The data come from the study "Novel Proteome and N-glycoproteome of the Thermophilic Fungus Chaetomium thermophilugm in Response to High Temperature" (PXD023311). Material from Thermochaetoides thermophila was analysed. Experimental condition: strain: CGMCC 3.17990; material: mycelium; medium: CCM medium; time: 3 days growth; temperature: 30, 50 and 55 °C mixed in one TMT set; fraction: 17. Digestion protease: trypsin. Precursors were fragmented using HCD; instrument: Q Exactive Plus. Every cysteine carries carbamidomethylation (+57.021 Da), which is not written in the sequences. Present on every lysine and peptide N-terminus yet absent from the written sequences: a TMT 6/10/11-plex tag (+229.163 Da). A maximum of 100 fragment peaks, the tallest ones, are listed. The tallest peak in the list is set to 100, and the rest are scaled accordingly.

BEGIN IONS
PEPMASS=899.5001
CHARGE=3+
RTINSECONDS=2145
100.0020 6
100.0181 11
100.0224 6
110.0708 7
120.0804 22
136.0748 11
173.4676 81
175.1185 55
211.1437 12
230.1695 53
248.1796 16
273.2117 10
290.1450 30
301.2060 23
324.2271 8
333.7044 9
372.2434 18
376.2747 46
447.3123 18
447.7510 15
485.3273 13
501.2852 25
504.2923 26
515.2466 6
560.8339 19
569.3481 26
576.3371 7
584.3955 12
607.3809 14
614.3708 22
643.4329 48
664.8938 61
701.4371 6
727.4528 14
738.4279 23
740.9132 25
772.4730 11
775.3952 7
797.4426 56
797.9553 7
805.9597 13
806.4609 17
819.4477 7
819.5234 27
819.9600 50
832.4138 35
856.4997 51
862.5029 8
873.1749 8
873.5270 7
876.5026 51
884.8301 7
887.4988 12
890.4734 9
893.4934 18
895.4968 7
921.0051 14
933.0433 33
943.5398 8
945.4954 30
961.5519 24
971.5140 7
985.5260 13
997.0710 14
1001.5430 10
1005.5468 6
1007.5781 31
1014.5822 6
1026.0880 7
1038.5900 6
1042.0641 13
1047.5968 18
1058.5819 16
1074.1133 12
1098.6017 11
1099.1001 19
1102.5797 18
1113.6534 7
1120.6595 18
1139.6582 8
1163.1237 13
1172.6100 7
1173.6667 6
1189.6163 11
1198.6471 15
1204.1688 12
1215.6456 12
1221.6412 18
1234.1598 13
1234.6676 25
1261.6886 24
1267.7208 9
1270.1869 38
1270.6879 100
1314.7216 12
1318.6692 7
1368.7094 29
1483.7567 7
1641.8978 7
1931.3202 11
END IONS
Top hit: AAEIIEKDFYLLGATAIEDR 0.99
Mods: only the fixed ones | Elemental formula: C117[13C]8H200N26[15N]2O37 | Monoisotopic mass: 2695.4838 Da | Backbone bonds with an ion: 18 of 19 | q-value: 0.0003 | Protein match: Phospholipid-transporting ATPase (CTHT_0024690, G0S5L6) | Position in protein: 848-867 | Protein's organism: Chaetomium thermophilum | Neutral mass: 2695.478 Da | Order taken from the database: A16-I17
Interpreted peaks: b8++ at 664.8938; y1+ at 175.1185; tag ion at 230.1695; b11++ at 876.5026; b6+ at 856.4997; b10++ at 819.9600; y8+ at 832.4138; b12++ at 933.0433; y2+ at 290.1450; y9+ at 945.4954; y12+ at 1368.7094; b3+ at 501.2852; b19++ at 1261.6886; b13++ at 961.5519; b1+ at 301.2060; b9++ at 738.4279; b4+ at 614.3708; imm. F at 120.0804; y17++ M+1 at 1099.1001; b15++ at 1047.5968; prec-H2O+++ at 893.4934; y11+ at 1221.6412; b2+ at 372.2434; y10+ at 1058.5819; y19++ at 1198.6471; b14++ at 997.0710; b5+ at 727.4528; b7++ at 607.3809; y14++ at 921.0051; y16++ at 1042.0641; y15++ at 985.5260; y18++ at 1163.1237; b18++ at 1204.1688; b16-H2O++ at 1074.1133; y17++ at 1098.6017; imm. Y at 136.0748; a1+ at 273.2117; b17++ at 1139.6582; y7+ at 775.3952; b15-H2O++ at 1038.5900; y4-NH3+ at 515.2466